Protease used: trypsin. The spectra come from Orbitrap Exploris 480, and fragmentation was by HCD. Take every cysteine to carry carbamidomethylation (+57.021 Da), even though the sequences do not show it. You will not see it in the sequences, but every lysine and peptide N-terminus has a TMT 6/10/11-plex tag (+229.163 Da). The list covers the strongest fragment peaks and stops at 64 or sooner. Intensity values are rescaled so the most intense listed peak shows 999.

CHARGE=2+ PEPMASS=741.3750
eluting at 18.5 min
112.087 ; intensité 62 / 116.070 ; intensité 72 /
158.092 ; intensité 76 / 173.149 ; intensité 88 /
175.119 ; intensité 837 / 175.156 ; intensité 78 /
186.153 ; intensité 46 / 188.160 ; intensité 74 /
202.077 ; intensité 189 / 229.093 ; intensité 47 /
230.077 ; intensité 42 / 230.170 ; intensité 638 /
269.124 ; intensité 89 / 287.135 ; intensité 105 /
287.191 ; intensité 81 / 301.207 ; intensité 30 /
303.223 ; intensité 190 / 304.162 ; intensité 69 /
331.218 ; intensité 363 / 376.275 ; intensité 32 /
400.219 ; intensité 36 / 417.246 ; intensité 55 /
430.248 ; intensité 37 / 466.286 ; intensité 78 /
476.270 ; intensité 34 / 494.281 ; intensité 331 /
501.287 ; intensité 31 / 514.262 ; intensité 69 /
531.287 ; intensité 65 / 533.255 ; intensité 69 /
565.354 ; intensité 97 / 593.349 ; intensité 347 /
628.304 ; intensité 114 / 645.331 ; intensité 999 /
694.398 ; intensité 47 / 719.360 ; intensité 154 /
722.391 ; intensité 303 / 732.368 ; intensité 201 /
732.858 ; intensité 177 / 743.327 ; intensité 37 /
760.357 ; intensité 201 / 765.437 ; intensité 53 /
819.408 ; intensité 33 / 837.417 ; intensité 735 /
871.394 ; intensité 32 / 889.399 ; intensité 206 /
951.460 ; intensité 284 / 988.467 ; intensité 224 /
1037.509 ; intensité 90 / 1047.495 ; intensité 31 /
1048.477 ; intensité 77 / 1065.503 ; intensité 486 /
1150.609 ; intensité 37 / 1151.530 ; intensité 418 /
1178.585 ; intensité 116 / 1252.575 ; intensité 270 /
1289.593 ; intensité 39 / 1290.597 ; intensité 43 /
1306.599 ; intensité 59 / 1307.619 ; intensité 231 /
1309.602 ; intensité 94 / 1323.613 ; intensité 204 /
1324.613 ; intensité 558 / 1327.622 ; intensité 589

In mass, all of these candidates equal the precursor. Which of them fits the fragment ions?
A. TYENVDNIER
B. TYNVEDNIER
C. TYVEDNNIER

C.

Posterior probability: 99%
Peak labels: 175.12 (y1), 304.16 (y2), 417.25 (y3), 531.29 (y4), 645.33 (y5), 760.36 (y6), 889.40 (y7), 988.47 (y8), 1151.53 (y9), 331.22 (b1), 494.28 (b2), 593.35 (b3), 722.39 (b4), 837.42 (b5), 951.46 (b6), 1065.50 (b7), 1178.59 (b8), 1307.62 (b9), 158.09 (y1-NH3), 287.14 (y2-NH3), 400.22 (y3-NH3), 514.26 (y4-NH3), 628.30 (y5-NH3), 743.33 (y6-NH3), 871.39 (y7-H2O), 476.27 (b2-H2O), 819.41 (b5-H2O), 1047.50 (b7-H2O), 1048.48 (b7-NH3), 1290.60 (b9-NH3), 303.22 (a1), 466.29 (a2), 565.35 (a3), 694.40 (a4), 1037.51 (a7), 732.37 (p-H2O++), 732.86 (p-NH3++), 229.09 (int. NN), 230.08 (int. DN), 112.09 (imm R-NH3), 230.17 (cleaved tag)